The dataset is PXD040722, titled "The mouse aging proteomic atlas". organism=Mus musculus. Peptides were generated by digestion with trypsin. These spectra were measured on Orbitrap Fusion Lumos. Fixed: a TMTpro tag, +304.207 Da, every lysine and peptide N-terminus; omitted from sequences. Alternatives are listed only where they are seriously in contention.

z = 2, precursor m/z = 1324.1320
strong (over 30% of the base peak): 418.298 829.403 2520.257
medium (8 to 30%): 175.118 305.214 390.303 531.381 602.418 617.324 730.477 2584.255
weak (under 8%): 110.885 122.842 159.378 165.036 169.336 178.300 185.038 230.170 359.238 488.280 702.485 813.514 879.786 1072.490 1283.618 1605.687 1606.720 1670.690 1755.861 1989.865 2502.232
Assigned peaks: {"829.403": "y7", "418.298": "b1", "617.324": "y5", "531.381": "b2", "390.303": "a1", "730.477": "b4", "602.418": "b3", "305.214": "cleaved tag", "175.118": "y1", "488.280": "y4", "813.514": "b5-CH4SO", "702.485": "a4", "359.238": "y3", "1072.490": "y9"}
Peptide matches:
  ILAQM(+15.99)TGTEYM(+15.99)QDPDEEALR - 0.99
Mods: oxidation on M5 and oxidation on M11; Elemental formula: C105[13C]7H180N26[15N]2O41S2; Matched intensity: 72%; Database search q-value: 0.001; Source protein: LIM domain-binding protein 3 (Ldb3, Q9JKS4); Protein's organism: Mus musculus; Measured neutral mass: 2646.249 Da